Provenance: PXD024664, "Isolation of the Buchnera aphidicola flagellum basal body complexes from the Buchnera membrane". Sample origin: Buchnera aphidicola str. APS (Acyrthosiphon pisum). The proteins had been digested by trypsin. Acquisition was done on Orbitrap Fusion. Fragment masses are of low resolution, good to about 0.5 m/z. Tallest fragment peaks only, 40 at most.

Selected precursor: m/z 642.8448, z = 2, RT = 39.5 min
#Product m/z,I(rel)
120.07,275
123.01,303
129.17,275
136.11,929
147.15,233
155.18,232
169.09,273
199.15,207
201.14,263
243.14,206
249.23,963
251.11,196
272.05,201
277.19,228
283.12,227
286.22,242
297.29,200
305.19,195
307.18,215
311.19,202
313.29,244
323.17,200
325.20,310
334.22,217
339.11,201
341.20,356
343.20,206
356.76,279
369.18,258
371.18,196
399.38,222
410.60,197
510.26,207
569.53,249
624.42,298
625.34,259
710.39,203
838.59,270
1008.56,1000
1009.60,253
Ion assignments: {"147.15": "y1 +K", "710.39": "y6", "838.59": "y7 +Q", "1008.56": "y9 +GL", "277.19": "b2 +YL", "334.22": "b3 +G", "129.17": "y1-H2O", "249.23": "a2", "120.07": "imm. F", "1009.60": "y9 M+1"}
Sequences that fit:
* YLGLQSESLFK (prob. 0.99)
Modified residues: none
Elemental formula: C60H93N13O18
Calculated monoisotopic mass: 1283.6762 Da
Share of listed intensity explained: 34%
Bonds covered: 5 of 10
Protein match: Thioredoxin reductase (trxB, P57399)
Position in protein: 119-129
Residues whose order the peaks leave open: Y1-L2, S6-F10